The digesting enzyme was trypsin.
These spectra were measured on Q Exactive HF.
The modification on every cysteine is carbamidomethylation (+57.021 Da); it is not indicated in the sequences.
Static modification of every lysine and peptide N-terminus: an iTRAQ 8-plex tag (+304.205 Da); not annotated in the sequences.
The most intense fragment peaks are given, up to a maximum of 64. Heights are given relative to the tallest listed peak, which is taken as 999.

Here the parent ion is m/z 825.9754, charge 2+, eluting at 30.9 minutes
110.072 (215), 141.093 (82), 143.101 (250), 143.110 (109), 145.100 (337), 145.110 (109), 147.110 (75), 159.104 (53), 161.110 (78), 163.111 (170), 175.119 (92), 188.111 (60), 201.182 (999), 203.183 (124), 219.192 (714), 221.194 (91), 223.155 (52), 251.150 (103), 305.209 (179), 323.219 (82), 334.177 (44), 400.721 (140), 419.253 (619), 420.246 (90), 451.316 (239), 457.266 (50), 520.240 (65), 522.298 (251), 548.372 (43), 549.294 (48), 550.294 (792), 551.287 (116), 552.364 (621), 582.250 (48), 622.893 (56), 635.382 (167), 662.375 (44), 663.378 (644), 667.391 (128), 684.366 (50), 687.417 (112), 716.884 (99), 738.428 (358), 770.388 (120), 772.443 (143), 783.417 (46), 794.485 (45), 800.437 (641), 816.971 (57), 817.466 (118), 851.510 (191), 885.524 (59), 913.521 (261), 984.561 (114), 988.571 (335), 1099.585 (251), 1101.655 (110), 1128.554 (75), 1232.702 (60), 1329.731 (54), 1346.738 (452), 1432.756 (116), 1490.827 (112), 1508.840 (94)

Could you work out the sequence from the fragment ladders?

The neutral mass is 1649.936 Da for the 2+ precursor at m/z 825.9754.

y ladder from the C-terminus, baseline water + proton = 19.018:
y1 451.316: +432.298 = K(+304.21)
y2 552.364: +101.048 = T
y3 667.391: +115.027 = D
y4 738.428: +71.037 = A
y5 851.510: +113.082 = L/I
y6 988.571: +137.061 = H
y7 1101.655: +113.084 = L/I
y8 1232.702: +131.047 = M
Step from the final y ion to the whole peptide (MH+): 418.24 = N with the terminal +304.21

b ladder as read from the N-terminus, with a proton (1.007) as the base:
b1 419.253: +418.246 = N with the terminal +304.21
b2 550.294: +131.041 = M
b3 663.378: +113.084 = L/I
b4 800.437: +137.059 = H
b5 913.521: +113.084 = L/I
b6 984.561: +71.040 = A
b7 1099.585: +115.024 = D
The whole peptide (MH+ - H2O) lies 533.35 above the last b ion, matching a gap (could be K(+304.21) + T, in either order)

This spectrum was matched to NMIHIADTK, which has a computed mass of 1649.938 Da. These steps cannot tell L from I.

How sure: almost certain, 99%
Marked peaks: [(110.072, "imm. H"), (223.155, "internal-IH-CO"), (251.150, "internal-IH"), (305.209, "tag ion"), (400.721, "b4^2+"), (419.253, "b1"), (451.316, "y1"), (457.266, "b5^2+"), (522.298, "a2"), (550.294, "b2"), (552.364, "y2"), (635.382, "a3"), (663.378, "b3"), (667.391, "y3"), (738.428, "y4"), (772.443, "a4"), (783.417, "b4-NH3"), (800.437, "b4"), (816.971, "precursor-H2O^2+"), (817.466, "precursor-NH3^2+"), (851.510, "y5"), (885.524, "a5"), (913.521, "b5"), (984.561, "b6"), (988.571, "y6"), (1099.585, "b7"), (1101.655, "y7"), (1232.702, "y8")]